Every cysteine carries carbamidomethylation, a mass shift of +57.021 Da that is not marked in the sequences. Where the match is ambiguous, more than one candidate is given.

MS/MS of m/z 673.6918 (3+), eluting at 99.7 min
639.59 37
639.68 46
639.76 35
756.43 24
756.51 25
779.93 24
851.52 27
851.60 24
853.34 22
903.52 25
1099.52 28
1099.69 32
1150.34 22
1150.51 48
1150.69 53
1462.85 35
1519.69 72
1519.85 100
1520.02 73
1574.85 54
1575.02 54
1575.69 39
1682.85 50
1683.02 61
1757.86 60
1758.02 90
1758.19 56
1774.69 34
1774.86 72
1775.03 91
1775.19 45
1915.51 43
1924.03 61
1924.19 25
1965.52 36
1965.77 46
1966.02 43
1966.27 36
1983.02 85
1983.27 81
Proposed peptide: IMSIPTLITFENGNQVNK
Conf.: 35%
Neutral mass: 2018.054 Da
Labelled peaks:
y10: 1150.69
y14: 1575.02
y16: 1775.03
b7: 756.51
b8-H2O: 851.52
b10-H2O: 1099.52

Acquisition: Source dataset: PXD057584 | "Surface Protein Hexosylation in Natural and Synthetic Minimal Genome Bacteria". Species listed for the study: Mycoplasmoides genitalium G37 and Mycoplasma mycoides subsp. capri str. GM12. Conditions of this sample: strain: JCVI-Syn3A; material: membrane-enriched cell fraction; genotype: synthetic minimal genome; medium: SP4 medium with 3 mg/mL maltose; time: stationary phase; extract: trypsin/Lys-C digest, C18 cleanup. For digestion, trypsin was used. Measured on LTQ Orbitrap Velos Pro. The fragment scans are low resolution (about ±0.5 m/z).